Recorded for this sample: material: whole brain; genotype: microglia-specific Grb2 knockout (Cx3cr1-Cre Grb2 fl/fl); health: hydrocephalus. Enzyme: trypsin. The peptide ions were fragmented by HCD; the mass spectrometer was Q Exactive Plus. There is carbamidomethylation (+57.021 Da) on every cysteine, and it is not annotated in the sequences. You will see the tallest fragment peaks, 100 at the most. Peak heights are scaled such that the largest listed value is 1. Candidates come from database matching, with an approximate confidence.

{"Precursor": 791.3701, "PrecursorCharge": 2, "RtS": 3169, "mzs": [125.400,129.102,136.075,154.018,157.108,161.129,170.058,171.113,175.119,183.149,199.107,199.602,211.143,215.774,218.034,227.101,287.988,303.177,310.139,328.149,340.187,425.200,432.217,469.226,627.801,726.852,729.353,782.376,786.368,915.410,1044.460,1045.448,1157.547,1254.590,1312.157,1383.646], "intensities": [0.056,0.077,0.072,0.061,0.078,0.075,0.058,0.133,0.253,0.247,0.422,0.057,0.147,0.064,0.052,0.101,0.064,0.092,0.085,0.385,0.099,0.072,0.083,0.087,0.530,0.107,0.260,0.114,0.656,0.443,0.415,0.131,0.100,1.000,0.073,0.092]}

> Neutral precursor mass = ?
1580.726 Da, from (m/z − 1.00728) × 2.

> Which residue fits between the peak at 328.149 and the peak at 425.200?
The gap is 97.051, which matches proline (P), residue mass 97.053.

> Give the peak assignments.
y1 +R 175.119, y3 +AG 303.177, y4 +E 432.217, y7 +PAE 729.353, y8 +G 786.368, y9 +E 915.410, y10 +E 1044.460, y11 +L 1157.547, y12 +P 1254.590, y12++ 627.801, y13 +E 1383.646, b2 +TP 199.107, b3 +E 328.149, b4 +P 425.200, y1-H2O 157.108, b3-H2O 310.139, a2 171.113, p-H2O++ 782.376, internal-PL-CO 183.149, internal-PL 211.143, internal-PE 227.101, internal-EPL 340.187, internal-EPLE 469.226

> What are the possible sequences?
TPEPLEEGPAEEAGR
Assignment confidence: high, 99%

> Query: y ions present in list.
y1, y3, y4, y7, y8, y9, y10, y11, y12 and y13.